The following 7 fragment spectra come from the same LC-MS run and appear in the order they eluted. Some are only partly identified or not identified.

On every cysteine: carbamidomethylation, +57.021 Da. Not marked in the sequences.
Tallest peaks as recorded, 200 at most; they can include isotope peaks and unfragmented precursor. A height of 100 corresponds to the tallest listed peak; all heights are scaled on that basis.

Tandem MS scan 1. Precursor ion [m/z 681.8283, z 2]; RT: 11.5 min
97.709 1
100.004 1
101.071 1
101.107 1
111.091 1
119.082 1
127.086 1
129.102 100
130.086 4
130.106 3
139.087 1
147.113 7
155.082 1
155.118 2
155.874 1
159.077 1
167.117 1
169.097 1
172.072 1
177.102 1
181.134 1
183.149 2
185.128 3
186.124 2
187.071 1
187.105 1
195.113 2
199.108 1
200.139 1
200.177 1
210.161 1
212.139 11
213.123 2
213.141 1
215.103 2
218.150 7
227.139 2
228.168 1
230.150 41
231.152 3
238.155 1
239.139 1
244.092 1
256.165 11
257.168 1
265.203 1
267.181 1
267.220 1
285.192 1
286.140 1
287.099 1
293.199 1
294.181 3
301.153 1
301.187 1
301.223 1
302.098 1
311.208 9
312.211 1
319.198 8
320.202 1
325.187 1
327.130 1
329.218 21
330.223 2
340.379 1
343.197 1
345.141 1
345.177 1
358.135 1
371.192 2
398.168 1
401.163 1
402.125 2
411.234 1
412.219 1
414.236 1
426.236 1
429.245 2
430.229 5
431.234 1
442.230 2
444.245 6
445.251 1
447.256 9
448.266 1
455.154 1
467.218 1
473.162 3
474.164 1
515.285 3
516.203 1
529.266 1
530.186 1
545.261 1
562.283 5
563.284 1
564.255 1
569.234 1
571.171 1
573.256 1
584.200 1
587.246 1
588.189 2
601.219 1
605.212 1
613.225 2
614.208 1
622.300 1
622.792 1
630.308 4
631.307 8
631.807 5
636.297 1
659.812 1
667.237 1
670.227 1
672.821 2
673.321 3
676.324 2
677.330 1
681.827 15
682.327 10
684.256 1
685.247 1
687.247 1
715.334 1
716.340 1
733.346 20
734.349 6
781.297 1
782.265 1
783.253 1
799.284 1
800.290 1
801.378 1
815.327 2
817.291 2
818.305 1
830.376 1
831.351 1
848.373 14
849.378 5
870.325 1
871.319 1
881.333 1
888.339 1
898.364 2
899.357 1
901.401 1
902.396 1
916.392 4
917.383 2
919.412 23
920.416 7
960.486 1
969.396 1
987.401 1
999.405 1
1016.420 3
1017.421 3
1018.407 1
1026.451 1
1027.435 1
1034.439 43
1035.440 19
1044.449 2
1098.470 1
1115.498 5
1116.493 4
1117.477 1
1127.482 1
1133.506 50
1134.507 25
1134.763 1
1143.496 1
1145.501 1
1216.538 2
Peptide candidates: {"TKVDADGNDQTAK": "moderate"}
Matched peaks: 101.071 = imm. Q, 101.107 = imm. K, 129.102 = y1-H2O, 130.086 = y1-NH3, 130.106 = y1-H2O isotope, 147.113 = y1, 159.077 = DA-CO internal, 172.072 = GN internal, 187.071 = DA internal, 187.105 = VD-CO internal, 200.139 = y2-H2O, 200.177 = KV-CO internal, 212.139 = b2-H2O, 213.123 = b2-NH3, 213.141 = b2-H2O isotope, 215.103 = VD internal, 218.150 = y2, 228.168 = KV internal, 230.150 = b2, 231.152 = b2 isotope, 244.092 = DQ internal, 286.140 = VDA internal, 287.099 = DGN internal, 301.153 = QTA internal, 301.187 = y3-H2O, 301.223 = a3, 302.098 = DAD internal, 311.208 = b3-H2O, 312.211 = b3-H2O isotope, 319.198 = y3, 320.202 = y3 isotope, 327.130 = DQT-H2O internal, 329.218 = b3, 330.223 = b3 isotope, 343.197 = KVD internal, 345.141 = DQT internal, 358.135 = NDQ internal, 402.125 = DGND internal, 414.236 = KVDA internal, 426.236 = b4-H2O, 429.245 = y4-H2O, 430.229 = y4-NH3, 431.234 = y4-NH3 isotope, 444.245 = b4, 445.251 = b4 isotope, 447.256 = y4, 515.285 = b5, 545.261 = y5-NH3, 562.283 = y5, 563.284 = y5 isotope, 564.255 = b11-H2O++, 573.256 = b11++, 622.300 = y12-H2O++, 622.792 = y12-NH3++, 630.308 = b6, 631.307 = y12++, 631.807 = y12++ isotope, 672.821 = parent-H2O++, 673.321 = parent-NH3++, 676.324 = y6, 677.330 = y6 isotope, 681.827 = parent++, 682.327 = parent++ isotope, 715.334 = y7-H2O, 716.340 = y7-H2O isotope, 733.346 = y7, 734.349 = y7 isotope, 801.378 = b8, 831.351 = y8-NH3, 848.373 = y8, 849.378 = y8 isotope, 901.401 = y9-H2O, 902.396 = y9-H2O isotope, 916.392 = b9, 919.412 = y9, 920.416 = y9 isotope, 1016.420 = y10-H2O, 1017.421 = y10-H2O isotope, 1026.451 = b10-H2O, 1027.435 = b10-NH3, 1034.439 = y10, 1035.440 = y10 isotope, 1044.449 = b10, 1115.498 = y11-H2O, 1116.493 = y11-H2O isotope, 1133.506 = y11, 1134.507 = y11 isotope, 1145.501 = b11, 1216.538 = b12

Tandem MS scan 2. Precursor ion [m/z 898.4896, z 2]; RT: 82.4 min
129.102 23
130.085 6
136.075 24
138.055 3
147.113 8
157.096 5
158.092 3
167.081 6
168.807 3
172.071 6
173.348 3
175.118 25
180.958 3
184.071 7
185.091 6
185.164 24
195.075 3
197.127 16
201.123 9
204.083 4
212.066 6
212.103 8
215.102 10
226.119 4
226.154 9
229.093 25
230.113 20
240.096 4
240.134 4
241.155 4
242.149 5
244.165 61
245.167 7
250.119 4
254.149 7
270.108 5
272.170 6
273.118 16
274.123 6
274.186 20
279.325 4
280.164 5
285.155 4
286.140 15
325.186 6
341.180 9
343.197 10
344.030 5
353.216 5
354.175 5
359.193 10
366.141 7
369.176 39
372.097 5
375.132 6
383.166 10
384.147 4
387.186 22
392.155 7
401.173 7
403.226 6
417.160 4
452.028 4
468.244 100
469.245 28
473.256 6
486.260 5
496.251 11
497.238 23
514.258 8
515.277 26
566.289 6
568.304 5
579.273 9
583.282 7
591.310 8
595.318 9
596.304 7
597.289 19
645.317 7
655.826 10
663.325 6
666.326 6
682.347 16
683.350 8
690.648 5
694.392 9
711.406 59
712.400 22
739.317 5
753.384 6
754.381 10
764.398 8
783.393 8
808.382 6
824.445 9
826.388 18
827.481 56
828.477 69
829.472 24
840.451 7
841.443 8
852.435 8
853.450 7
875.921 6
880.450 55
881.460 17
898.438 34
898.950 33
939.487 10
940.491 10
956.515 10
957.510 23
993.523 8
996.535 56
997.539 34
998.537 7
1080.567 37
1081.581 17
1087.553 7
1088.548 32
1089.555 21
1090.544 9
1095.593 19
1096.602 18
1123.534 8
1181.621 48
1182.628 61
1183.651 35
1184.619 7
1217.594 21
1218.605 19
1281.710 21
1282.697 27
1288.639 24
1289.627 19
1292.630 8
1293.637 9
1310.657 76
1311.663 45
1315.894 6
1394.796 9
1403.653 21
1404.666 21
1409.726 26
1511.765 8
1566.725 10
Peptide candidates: {"GNTQLVSVGVEPVGVDPK at M+1": "very strong"}
Chemical formula: C78H131N21O27
Cleavages seen: 14 of 17
Source protein: Choice-of-anchor I domain-containing protein (MEDL_38090, A0A8S3SZC2)
Matched peaks: 129.102 = y1-H2O, 130.085 = y1-NH3, 147.113 = y1, 172.071 = b2, 226.154 = y2-H2O, 244.165 = y2, 245.167 = y2 isotope, 254.149 = PVG internal, 273.118 = b3, 274.123 = b3 isotope, 286.140 = GVE internal, 325.186 = TQL-H2O internal, 341.180 = y3-H2O, 343.197 = TQL internal, 353.216 = PVGV internal, 359.193 = y3, 369.176 = GVDP internal, 383.166 = b4-H2O, 384.147 = b4-NH3, 401.173 = b4, 468.244 = PVGVD internal, 469.245 = PVGVD internal isotope, 496.251 = b5-H2O, 497.238 = b5-NH3, 514.258 = b5, 515.277 = y5, 595.318 = b6-H2O, 596.304 = b6-NH3, 682.347 = b7-H2O, 683.350 = b7-H2O isotope, 711.406 = y7, 840.451 = y8, 996.535 = y10, 997.539 = y10 isotope, 998.537 = y10 2nd isotope, 1095.593 = y11, 1096.602 = y11 isotope, 1181.621 = b12, 1182.628 = y12, 1281.710 = y13, 1394.796 = y14

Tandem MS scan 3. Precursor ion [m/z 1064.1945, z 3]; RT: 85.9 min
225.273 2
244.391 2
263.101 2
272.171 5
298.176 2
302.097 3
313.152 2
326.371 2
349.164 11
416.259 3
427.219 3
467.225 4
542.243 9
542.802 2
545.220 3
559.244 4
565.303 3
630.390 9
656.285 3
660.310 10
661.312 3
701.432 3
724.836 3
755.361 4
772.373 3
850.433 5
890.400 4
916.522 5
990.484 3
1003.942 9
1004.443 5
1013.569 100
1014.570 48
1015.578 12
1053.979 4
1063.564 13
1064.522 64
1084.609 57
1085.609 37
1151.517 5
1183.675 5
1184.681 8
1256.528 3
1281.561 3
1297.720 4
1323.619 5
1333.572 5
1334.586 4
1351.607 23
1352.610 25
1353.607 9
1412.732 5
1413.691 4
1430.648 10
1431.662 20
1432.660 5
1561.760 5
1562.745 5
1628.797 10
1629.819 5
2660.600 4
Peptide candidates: {"AKDHLGIDGEDEAPISEDNVAPSQATIIQR at M+1": "very strong"}
Chemical formula: C134H217N39O51
Cleavages seen: 15 of 29
Source protein: TLN (MEDL_3174, A0A8S3Q0V7)
Matched peaks: 298.176 = PIS internal, 302.097 = DGE internal, 416.259 = y3, 427.219 = PISE internal, 542.243 = PISED internal, 542.802 = y10++, 565.303 = b5, 630.390 = y5, 656.285 = PISEDN internal, 701.432 = y6, 724.836 = b14++, 772.373 = b15-H2O++, 850.433 = b8, 916.522 = y8, 1003.942 = b19++, 1004.443 = b19++ isotope, 1013.569 = y9, 1014.570 = y9 isotope, 1015.578 = y9 2nd isotope, 1084.609 = y10, 1085.609 = y10 isotope, 1151.517 = b11, 1183.675 = y11, 1184.681 = y11 isotope, 1297.720 = y12, 1323.619 = a13, 1333.572 = b13-H2O, 1334.586 = b13-H2O isotope, 1351.607 = b13, 1352.610 = b13 isotope, 1353.607 = b13 2nd isotope, 1412.732 = y13, 1430.648 = b14-H2O, 1431.662 = b14-NH3, 1432.660 = b14-NH3 isotope, 1561.760 = b15, 1628.797 = y15

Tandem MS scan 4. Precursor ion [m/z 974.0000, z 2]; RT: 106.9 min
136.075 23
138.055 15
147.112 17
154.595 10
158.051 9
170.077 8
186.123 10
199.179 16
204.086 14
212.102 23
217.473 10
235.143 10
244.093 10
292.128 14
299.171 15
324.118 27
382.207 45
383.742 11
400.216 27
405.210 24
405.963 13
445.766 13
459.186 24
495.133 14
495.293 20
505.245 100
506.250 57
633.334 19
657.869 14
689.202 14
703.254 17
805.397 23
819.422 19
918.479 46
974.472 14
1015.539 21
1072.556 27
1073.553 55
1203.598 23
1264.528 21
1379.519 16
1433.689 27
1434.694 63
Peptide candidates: {"AVQTITEMGPIDALTGNSK at M+1": "very strong"}
Chemical formula: C82H140N22O30S
Cleavages seen: 10 of 18
Matched peaks: 147.112 = y1, 299.171 = b3, 382.207 = b4-H2O, 400.216 = b4, 405.210 = y4, 495.293 = b5-H2O, 805.397 = y8, 918.479 = y9, 1015.539 = y10, 1072.556 = y11, 1073.553 = y11 isotope, 1203.598 = y12, 1433.689 = y14, 1434.694 = y14 isotope

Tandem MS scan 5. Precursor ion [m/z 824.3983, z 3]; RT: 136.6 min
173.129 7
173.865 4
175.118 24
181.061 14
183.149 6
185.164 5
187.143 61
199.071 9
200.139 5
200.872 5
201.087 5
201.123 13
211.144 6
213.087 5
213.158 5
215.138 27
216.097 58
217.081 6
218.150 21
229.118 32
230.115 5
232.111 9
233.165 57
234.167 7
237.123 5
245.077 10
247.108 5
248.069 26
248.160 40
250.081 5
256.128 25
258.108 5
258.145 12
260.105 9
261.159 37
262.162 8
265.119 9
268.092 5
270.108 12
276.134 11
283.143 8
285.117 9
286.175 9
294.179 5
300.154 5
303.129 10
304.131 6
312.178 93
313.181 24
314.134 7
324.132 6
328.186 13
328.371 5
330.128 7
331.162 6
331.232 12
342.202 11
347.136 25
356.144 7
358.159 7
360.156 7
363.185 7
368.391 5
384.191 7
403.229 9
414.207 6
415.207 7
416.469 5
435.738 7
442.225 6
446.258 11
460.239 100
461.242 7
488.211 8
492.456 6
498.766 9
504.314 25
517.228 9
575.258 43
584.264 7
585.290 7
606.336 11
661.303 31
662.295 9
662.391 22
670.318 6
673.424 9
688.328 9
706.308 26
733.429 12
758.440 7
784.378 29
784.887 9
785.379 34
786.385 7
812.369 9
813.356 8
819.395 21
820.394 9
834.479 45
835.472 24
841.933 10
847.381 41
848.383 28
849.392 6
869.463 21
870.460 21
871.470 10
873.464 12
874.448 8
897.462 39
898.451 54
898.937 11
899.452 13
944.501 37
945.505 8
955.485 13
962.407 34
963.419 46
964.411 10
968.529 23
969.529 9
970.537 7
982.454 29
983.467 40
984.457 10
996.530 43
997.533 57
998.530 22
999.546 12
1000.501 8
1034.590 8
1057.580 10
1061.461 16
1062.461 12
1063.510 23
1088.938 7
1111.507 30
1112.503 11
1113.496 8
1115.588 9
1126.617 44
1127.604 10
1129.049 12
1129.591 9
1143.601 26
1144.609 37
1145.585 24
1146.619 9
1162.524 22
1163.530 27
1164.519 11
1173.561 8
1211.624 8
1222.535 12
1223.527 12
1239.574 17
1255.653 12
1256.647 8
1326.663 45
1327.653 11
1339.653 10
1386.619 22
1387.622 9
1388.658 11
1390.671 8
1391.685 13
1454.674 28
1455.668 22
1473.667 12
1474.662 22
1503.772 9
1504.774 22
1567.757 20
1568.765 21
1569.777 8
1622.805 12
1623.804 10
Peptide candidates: {"EQRPLCLVFYTVDWSFDHR at M+3": "very strong"}
Chemical formula: C113H162N30O31S
Cleavages seen: 13 of 18
Source protein: Protein disulfide-isomerase (MEDL_18638, A0A8S3RB33)
Matched peaks: 175.118 = y1, 230.115 = a2, 258.108 = b2, 312.178 = y2, 313.181 = y2 isotope, 414.207 = b3, 498.766 = b8++, 606.336 = b5-H2O, 661.303 = y5, 784.378 = b6, 785.379 = b6 isotope, 786.385 = b6 2nd isotope, 847.381 = y6, 848.383 = y6 isotope, 849.392 = y6 2nd isotope, 869.463 = a7, 870.460 = a7 isotope, 871.470 = a7 2nd isotope, 897.462 = b7, 962.407 = y7, 963.419 = y7 isotope, 968.529 = a8, 969.529 = a8 isotope, 970.537 = a8 2nd isotope, 996.530 = b8, 997.533 = b8 isotope, 998.530 = b8 2nd isotope, 1061.461 = y8, 1062.461 = y8 isotope, 1143.601 = b9, 1144.609 = b9 isotope, 1162.524 = y9, 1163.530 = y9 isotope, 1390.671 = b11-NH3, 1391.685 = b11-NH3 isotope

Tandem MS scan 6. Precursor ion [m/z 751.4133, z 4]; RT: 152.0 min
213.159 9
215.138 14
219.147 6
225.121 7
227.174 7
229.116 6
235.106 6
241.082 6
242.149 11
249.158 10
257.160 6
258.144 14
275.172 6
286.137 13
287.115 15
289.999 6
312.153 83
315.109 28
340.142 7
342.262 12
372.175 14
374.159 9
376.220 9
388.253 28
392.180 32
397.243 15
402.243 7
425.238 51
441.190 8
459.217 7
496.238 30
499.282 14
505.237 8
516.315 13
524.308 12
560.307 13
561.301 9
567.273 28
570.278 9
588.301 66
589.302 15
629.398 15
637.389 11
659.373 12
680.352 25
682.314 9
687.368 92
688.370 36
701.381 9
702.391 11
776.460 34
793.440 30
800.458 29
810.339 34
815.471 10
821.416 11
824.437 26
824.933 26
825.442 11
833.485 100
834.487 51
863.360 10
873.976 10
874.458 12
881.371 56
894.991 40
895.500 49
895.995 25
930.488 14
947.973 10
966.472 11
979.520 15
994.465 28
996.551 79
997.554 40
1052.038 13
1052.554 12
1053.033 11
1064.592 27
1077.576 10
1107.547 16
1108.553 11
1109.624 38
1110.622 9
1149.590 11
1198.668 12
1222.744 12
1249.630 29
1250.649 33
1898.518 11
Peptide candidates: {"IVPVDIYVPGCPPTAEALLYGFLQLQK at M+1": "very strong"}
Chemical formula: C142H221N31O38S
Cleavages seen: 14 of 26
Source protein: NDUFS7 (MEDL_3861, A0A8S3PWV8)
Matched peaks: 213.159 = b2, 257.160 = y2-H2O, 258.144 = y2-NH3, 275.172 = y2, 312.153 = PVD internal, 315.109 = PGC internal, 376.220 = IYV internal, 388.253 = y3, 392.180 = DIY internal, 425.238 = PVDI internal, 496.238 = PPTAE internal, 499.282 = y4-NH3, 516.315 = y4, 524.308 = b5, 567.273 = PPTAEA internal, 588.301 = PVDIY internal, 589.302 = PVDIY internal isotope, 629.398 = y5, 637.389 = b6, 687.368 = PVDIYV internal, 688.370 = PVDIYV internal isotope, 776.460 = y6, 800.458 = b7, 833.485 = y7, 834.487 = y7 isotope, 894.991 = y16++, 895.500 = y16++ isotope, 895.995 = y16++ 2nd isotope, 979.520 = y8-NH3, 996.551 = y8, 997.554 = y8 isotope, 1052.038 = y19++, 1109.624 = y9, 1110.622 = y9 isotope

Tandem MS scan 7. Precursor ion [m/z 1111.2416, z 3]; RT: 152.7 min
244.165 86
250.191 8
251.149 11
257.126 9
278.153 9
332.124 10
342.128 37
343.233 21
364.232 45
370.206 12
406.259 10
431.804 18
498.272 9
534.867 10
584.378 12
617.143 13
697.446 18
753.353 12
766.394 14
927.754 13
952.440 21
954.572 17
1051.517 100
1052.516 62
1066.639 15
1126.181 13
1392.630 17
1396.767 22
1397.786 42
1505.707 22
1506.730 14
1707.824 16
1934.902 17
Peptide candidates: {"LHLFPDDNVPDEIMANISDQIQQIQIVPK at M+1": "strong"}
Chemical formula: C148H236N38O47S
Cleavages seen: 13 of 28
Source protein: Large ribosomal subunit protein uL13m (MEDL_4776, A0A8S3PYX7)
Matched peaks: 244.165 = y2, 251.149 = b2, 342.128 = PDE internal, 343.233 = y3, 364.232 = b3, 370.206 = QIQ internal, 584.378 = y5, 697.446 = y6, 753.353 = b13++, 952.440 = b8, 1051.517 = b9, 1052.516 = b9 isotope, 1066.639 = y9, 1392.630 = b12, 1396.767 = y12, 1505.707 = b13, 1707.824 = b15, 1934.902 = b17

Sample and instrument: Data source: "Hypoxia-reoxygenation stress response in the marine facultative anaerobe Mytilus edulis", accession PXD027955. Sampled organism(s): Mytilus edulis. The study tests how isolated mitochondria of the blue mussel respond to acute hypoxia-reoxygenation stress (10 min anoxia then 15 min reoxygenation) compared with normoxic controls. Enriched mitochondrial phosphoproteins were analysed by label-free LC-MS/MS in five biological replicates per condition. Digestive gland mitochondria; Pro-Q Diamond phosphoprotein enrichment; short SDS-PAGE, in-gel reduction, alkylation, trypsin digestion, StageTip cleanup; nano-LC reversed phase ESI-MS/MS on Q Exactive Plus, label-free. Conditions of this sample: material: digestive gland mitochondria; extract: phosphoprotein enrichment; treatment: hypoxia-reoxygenation (10 min anoxia, 15 min reoxygenation). Enzymatic digestion was performed using trypsin.